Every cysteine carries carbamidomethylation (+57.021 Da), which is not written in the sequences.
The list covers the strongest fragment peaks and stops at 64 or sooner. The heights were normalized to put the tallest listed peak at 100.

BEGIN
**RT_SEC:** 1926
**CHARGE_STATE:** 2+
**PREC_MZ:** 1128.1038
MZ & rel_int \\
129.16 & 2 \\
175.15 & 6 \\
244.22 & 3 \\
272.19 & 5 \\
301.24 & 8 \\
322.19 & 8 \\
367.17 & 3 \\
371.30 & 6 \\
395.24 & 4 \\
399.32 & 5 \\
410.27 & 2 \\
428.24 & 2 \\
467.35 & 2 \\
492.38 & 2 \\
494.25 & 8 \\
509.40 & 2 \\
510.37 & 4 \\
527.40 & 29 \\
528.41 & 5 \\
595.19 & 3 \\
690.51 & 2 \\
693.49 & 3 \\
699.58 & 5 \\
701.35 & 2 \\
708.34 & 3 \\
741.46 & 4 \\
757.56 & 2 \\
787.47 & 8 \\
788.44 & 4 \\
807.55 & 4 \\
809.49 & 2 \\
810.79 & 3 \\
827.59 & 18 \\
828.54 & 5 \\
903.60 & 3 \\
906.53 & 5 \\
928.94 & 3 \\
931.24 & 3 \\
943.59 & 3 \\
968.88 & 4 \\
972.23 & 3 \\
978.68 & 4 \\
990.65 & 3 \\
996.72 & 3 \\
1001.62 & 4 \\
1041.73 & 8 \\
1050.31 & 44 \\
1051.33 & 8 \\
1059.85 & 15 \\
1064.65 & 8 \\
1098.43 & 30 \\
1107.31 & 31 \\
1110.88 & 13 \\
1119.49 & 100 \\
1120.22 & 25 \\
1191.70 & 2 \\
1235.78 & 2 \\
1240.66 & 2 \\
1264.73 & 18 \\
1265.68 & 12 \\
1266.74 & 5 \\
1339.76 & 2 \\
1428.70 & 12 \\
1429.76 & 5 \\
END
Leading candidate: RIEHQVAHEVVSEVDVRPR (confidence 99%)
Molecular formula: C96H159N33O30; Calculated monoisotopic mass: 2254.1931 Da; Error: -0.0 ppm; Intensity explained: 40%; Protein match: Putative ligase MSMEG_5435/MSMEI_5285 (MSMEG_5435, A0R3D6); Taxon: Mycolicibacterium smegmatis; Precursor neutral mass: 2254.193 Da; Order taken from the database: I2-E3, H4-E13, V14-D15
Assignments:
a1 129.16
y1 175.15
y2 272.19
a3 371.30
b3 399.32
y3-H2O 410.27
y3 428.24
y4-H2O 509.40
y4-NH3 510.37
y4 527.40
y4 isotope 528.41
y6 741.46
a8 943.59
y18 2+ 1050.31
precursor-H2O 2+ 1119.49

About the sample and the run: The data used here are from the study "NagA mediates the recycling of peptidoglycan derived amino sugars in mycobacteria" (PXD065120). Sampled organism(s): Mycolicibacterium smegmatis. The sample: material: whole cells; medium: Middlebrook 7H9; time: mid-exponential phase (OD600 0.8); genotype: wild type. Protein cleavage by trypsin. Acquisition instrument: Orbitrap Fusion. The fragment scans are low resolution (about ±0.5 m/z).